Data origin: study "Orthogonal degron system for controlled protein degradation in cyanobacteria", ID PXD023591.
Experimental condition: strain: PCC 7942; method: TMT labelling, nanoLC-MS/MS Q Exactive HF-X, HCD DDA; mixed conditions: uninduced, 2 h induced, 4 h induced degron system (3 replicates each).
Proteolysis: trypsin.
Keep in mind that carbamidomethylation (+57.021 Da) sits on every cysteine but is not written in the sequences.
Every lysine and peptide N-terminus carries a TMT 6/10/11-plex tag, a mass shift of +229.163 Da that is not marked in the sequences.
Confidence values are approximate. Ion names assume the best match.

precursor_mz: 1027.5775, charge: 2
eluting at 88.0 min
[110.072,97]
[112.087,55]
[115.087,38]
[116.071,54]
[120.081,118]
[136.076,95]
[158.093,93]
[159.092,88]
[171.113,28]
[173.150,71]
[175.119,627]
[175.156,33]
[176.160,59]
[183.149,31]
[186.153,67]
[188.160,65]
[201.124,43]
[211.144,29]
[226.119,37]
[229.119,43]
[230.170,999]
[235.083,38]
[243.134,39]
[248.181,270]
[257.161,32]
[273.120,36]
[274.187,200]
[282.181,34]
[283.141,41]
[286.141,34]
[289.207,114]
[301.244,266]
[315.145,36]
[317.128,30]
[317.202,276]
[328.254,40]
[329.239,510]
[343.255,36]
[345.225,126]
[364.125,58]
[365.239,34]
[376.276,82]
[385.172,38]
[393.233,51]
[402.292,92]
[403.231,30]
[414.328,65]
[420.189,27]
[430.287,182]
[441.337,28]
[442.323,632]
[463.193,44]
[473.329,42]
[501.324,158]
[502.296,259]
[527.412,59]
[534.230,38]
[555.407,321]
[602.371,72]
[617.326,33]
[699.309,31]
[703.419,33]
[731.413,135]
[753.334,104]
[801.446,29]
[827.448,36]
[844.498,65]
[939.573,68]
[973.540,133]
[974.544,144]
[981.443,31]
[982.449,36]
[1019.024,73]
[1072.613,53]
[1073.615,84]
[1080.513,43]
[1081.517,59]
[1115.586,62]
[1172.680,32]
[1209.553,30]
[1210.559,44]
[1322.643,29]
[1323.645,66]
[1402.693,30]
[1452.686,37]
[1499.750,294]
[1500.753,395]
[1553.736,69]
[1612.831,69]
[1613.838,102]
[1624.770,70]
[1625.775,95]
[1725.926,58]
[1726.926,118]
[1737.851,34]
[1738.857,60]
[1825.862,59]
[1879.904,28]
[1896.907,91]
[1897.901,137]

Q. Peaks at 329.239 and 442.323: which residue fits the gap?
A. A residue mass of 113.084, that of leucine or isoleucine (L/I), matches the observed gap of 113.084.

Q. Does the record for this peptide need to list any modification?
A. No, nothing to report.

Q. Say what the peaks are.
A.
112.087,immonium R-NH3
158.093,y1-NH3
159.092,immonium W
175.119,y1
230.170,intact tag
257.161,y2-NH3
274.187,y2
286.141,int ADV
301.244,a1
329.239,b1
385.172,int PTGE
403.231,y3
414.328,a2
442.323,b2
502.296,y4
527.412,a3
555.407,b3
617.326,y5
699.309,int PTGEWQ
801.446,y7
939.573,b7
1115.586,y9
1402.693,y12
1499.750,y13
1500.753,y13 iso1
1612.831,y14
1613.838,y14 iso1
1725.926,y15
1726.926,y15 iso1

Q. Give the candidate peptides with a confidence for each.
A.
- VLLPTGEWQLADVEVR - 0.99
Probably co-isolated: SLATELEVVEGMQFDR/2 at m/z 1027.03, with b2 430.287, b3 501.324, b4 602.371, b5 731.413, y6 753.334, b6 844.498, b7 973.540, y8 981.443, b8 1072.613, y9 1080.513, y10 1209.553, y11 1322.643